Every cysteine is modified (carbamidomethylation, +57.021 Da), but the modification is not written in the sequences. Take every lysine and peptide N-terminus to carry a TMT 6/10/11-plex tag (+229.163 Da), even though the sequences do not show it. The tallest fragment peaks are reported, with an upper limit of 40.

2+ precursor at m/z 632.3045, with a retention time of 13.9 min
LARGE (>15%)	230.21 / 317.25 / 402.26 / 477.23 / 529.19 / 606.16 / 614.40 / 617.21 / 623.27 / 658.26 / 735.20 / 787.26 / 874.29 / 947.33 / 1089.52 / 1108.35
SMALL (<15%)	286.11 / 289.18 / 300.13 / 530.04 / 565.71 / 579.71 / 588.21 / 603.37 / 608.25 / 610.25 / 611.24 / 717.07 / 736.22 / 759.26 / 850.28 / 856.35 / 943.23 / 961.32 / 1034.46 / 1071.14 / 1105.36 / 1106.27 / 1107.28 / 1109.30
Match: SPDEESSQR
How sure: 0.99
Modified residues: only the fixed ones
Share of listed intensity explained: 78%
Cleavages seen: 8 of 8
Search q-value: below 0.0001
From protein: Phosphofurin acidic cluster sorting protein 2 (Pacs2, Q3V3Q7)
Position in protein: 634-642
Species: Mus musculus
Order not shown by the fragments: none
Peak annotations: y4-H2O++ (230.21), y2-NH3 (286.11), a1 (289.18), b1 (317.25), y4 (477.23), b3 (529.19), b3 13C (530.04), y5-H2O (588.21), y5 (606.16), prec-H2O++ (623.27), b4 (658.26), y6 (735.20), y6 13C (736.22), a5 (759.26), b5 (787.26), y7 (850.28), b6-H2O (856.35), b6 (874.29), b7-H2O (943.23), y8 (947.33), b7 (961.32), b8 (1089.52)

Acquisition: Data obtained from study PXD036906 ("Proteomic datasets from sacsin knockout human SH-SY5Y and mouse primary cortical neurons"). Sample from Mus musculus. Proteins were subjected to digestion with trypsin. Fragmentation was carried out by CID. Fragments were measured at unit resolution, so match them within 0.5 m/z.